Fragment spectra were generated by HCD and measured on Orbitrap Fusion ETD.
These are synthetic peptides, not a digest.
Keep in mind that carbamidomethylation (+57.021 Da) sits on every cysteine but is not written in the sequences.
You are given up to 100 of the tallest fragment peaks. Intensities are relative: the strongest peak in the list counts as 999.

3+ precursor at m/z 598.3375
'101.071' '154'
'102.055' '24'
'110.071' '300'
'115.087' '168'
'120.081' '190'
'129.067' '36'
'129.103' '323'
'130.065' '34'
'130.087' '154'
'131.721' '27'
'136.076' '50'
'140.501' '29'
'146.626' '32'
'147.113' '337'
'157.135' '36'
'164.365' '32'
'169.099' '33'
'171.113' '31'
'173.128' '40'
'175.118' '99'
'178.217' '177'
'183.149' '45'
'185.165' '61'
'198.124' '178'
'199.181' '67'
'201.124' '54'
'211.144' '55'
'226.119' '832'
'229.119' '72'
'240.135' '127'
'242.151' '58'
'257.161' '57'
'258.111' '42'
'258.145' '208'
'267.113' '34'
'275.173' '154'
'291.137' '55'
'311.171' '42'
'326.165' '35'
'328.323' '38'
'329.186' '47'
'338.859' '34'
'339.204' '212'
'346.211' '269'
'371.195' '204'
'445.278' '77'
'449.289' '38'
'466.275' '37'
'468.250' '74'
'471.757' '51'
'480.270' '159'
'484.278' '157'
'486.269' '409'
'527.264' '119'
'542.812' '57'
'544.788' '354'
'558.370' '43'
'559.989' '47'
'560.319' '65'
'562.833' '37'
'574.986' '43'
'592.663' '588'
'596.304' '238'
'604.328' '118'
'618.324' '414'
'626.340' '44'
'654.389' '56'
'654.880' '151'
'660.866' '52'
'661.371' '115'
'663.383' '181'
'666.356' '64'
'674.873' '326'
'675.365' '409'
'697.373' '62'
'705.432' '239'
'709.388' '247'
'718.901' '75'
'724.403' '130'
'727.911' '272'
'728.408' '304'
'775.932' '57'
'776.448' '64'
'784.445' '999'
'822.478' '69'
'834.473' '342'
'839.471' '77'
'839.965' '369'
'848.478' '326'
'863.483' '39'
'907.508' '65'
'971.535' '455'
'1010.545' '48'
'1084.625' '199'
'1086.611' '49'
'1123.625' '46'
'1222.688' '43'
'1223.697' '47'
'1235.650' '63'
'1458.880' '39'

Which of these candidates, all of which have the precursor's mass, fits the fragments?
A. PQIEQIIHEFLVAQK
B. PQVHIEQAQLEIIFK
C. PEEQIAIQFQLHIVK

Option: A; peptide: PQIEQIIHEFLVAQK. The matched b and y ions number 27 for A, 5 for B and 2 for C.

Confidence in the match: very strong, 99%
Fragment matches: y1 = 147.113, y2 = 275.173, y3 = 346.211, y4 = 445.278, y5 = 558.370, y6 = 705.432, y7 = 834.473, y8 = 971.535, y8²⁺ = 486.269, y9 = 1084.625, y9²⁺ = 542.812, y11²⁺ = 663.383, y12²⁺ = 727.911, y13²⁺ = 784.445, y14²⁺ = 848.478, b2 = 226.119, b3 = 339.204, b4 = 468.250, b5 = 596.304, b6 = 709.388, b7 = 822.478, b8²⁺ = 480.270, b9²⁺ = 544.788, b10 = 1235.650, b10²⁺ = 618.324, b11²⁺ = 674.873, b12²⁺ = 724.403, y1-H2O = 129.103, y1-NH3 = 130.087, y2-H2O = 257.161, y2-NH3 = 258.145, y3-NH3 = 329.186, y11-H2O²⁺ = 654.389, y11-NH3²⁺ = 654.880, y12-H2O²⁺ = 718.901, y13-NH3²⁺ = 775.932, y14-H2O²⁺ = 839.471, y14-NH3²⁺ = 839.965, b8-NH3²⁺ = 471.757, b11-NH3²⁺ = 666.356, a2 = 198.124, precursor-NH3³⁺ = 592.663, internal-VA = 171.113, internal-QI = 242.151, internal-EQ = 258.111, internal-HE = 267.113, internal-QIE = 371.195, internal-IEQI = 484.278, internal-IHEF = 527.264, imm(Q) = 101.071, imm(E) = 102.055, imm(H) = 110.071, imm(F) = 120.081, b11²⁺ iso1 = 675.365, y12²⁺ iso1 = 728.408